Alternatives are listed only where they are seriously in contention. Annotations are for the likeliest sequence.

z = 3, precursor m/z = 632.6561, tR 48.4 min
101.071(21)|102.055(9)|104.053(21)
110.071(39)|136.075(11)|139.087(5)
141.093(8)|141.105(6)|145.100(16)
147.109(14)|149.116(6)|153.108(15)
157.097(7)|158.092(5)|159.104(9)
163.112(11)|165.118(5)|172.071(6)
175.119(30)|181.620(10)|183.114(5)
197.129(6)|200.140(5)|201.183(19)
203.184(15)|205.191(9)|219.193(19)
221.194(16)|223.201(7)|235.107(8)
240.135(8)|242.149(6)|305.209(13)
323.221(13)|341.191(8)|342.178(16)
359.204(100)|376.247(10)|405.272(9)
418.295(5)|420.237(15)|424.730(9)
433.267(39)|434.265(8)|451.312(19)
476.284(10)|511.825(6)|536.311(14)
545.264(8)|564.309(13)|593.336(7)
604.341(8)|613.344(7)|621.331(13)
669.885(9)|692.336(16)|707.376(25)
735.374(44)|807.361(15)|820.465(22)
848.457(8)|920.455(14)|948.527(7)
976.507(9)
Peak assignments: 175.119 is y1 +R; 359.204 is y3 +PS; 545.264 is y5 +AD; 692.336 is y6 +F; 807.361 is y7 +D; 920.455 is y8 +I; 376.247 is b1 +[iTRAQ8plex]-A; 564.309 is b2 +M[Carbamidomethyl]; 621.331 is b3 +G; 735.374 is b4 +N; 848.457 is b5 +L; 976.507 is b6 +Q; 158.092 is y1-NH3; 341.191 is y3-H2O; 342.178 is y3-NH3; 536.311 is a2; 593.336 is a3; 707.376 is a4; 820.465 is a5; 948.527 is a6; 101.071 is Imm-Q; 104.053 is Imm-M; 305.209 is intact tag
Candidate: [iTRAQ8plex]-AM[Carbamidomethyl]GNLQIDFADPSR
P(correct): 70%
Next best: nothing close
Precursor neutral mass: 1894.946 Da

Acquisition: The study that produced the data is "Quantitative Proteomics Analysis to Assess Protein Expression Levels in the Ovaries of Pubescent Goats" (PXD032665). Sample from Capra hircus. The sample: strain: Anhui white goat; material: ovary; itraq mix: prepubertal and pubertal ovaries. enzyme=trypsin. Instrument = Q Exactive HF.